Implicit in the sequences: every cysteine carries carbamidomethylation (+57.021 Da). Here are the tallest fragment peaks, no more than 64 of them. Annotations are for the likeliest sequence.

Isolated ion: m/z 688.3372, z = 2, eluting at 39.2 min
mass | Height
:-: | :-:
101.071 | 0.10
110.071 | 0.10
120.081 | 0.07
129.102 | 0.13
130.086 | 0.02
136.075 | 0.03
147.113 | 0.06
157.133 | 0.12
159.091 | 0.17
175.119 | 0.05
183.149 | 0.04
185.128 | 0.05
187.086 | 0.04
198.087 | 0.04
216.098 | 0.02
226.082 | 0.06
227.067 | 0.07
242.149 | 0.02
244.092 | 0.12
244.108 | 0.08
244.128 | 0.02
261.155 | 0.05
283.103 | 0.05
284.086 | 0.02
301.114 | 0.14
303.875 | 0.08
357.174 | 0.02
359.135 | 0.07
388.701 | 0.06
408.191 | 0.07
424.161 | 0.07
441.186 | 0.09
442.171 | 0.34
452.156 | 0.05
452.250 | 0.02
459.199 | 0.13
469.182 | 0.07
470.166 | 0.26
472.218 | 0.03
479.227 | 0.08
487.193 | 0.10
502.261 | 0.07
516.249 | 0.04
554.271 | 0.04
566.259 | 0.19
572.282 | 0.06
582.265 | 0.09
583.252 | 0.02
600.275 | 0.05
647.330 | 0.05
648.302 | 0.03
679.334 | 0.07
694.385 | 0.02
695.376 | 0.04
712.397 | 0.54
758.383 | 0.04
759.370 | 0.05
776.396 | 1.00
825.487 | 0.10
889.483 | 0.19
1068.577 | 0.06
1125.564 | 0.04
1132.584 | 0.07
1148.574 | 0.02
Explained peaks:
| m/z | ion |
|---|---|
| 147.113 | y1 +K |
| 261.155 | y2 +N |
| 408.191 | y3 +M[Oxidation] |
| 479.227 | y4 +A |
| 566.259 | y5 +S |
| 776.396 | y7 +PI |
| 388.701 | y7^2 |
| 889.483 | y8 +L |
| 1132.584 | y10 +GW |
| 244.092 | b2 +QN[Deamidated] |
| 301.114 | b3 +G |
| 487.193 | b4 +W |
| 600.275 | b5 +L |
| 129.102 | y1-H2O |
| 130.086 | y1-NH3 |
| 244.128 | y2-NH3 |
| 502.261 | y5-CH4SO |
| 712.397 | y7-CH4SO |
| 758.383 | y7-H2O |
| 759.370 | y7-NH3 |
| 825.487 | y8-CH4SO |
| 1068.577 | y10-CH4SO |
| 226.082 | b2-H2O |
| 227.067 | b2-NH3 |
| 283.103 | b3-H2O |
| 284.086 | b3-NH3 |
| 469.182 | b4-H2O |
| 470.166 | b4-NH3 |
| 582.265 | b5-H2O |
| 583.252 | b5-NH3 |
| 101.071 | a1 |
| 216.098 | a2 |
| 459.199 | a4 |
| 572.282 | a5 |
| 244.108 | internal GW |
| 359.135 | internal N[Deamidated]GW |
| 472.218 | internal N[Deamidated]GWL |
| 516.249 | internal PISAM[Oxidation] |
| 159.091 | W immonium |
Ranked matches:
1. QN[Deamidated]GWLPISAM[Oxidation]NK (98%)
Mass error: -0.2 ppm; Intensity explained: 75%; Bond coverage: 9 of 11; Protein's organism: Homo sapiens; Observed mass: 1374.660 Da; Residues whose order the peaks leave open: Q1-N2, P6-I7

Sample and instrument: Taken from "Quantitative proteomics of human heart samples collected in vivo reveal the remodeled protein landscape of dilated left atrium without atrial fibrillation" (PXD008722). The sample comes from Homo sapiens. Conditions of this sample: material: right atrium biopsy; clinical group: mitral valve regurgitation; fraction: 6. Proteolysis: trypsin. Mass spectrometer: Q Exactive. Fragmentation method: HCD.